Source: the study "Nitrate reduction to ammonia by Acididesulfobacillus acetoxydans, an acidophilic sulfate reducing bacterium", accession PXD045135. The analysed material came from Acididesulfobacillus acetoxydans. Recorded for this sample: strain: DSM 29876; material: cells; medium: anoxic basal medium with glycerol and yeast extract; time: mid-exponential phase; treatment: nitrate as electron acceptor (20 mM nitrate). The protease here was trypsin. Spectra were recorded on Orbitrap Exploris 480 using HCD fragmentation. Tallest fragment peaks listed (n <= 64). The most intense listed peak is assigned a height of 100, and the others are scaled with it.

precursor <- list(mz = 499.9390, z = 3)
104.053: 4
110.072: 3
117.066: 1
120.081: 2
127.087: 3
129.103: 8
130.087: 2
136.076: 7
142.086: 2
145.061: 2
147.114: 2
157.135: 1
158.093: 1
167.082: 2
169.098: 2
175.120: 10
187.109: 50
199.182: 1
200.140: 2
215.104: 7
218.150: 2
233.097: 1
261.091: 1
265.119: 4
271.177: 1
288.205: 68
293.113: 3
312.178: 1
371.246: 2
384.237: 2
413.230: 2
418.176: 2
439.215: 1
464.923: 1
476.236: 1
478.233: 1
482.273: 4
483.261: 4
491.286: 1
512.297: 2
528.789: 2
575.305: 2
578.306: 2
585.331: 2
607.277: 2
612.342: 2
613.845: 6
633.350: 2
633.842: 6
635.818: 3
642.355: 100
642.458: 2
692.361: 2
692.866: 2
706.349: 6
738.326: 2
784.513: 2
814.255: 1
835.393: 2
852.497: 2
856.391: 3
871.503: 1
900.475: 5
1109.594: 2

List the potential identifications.
DVGGLRPYQVTHR
Conf.: 99%

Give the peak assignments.
immonium H: 110.072
immonium Y: 136.076
y(1)-17: 158.093
y(1): 175.120
a(2): 187.109
b(2): 215.104
y(2): 312.178
internal GGLR: 384.237
y(3): 413.230
y(4): 512.297
y(8)(2+): 528.789
y(9)(2+): 585.331
y(10)(2+): 613.845
y(11)-18(2+): 633.350
y(11)-17(2+): 633.842
y(11)(2+): 642.355
y(7): 900.475

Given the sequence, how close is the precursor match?
By calculation the m/z is 499.9355, which means an error of +6.9 ppm.

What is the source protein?
ABC transporter (DEACI_0432, A0A8S0VVM5), residues 65 to 77.

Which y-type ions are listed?
y1, y2, y3, y4, y7, y8, y9, y10 and y11.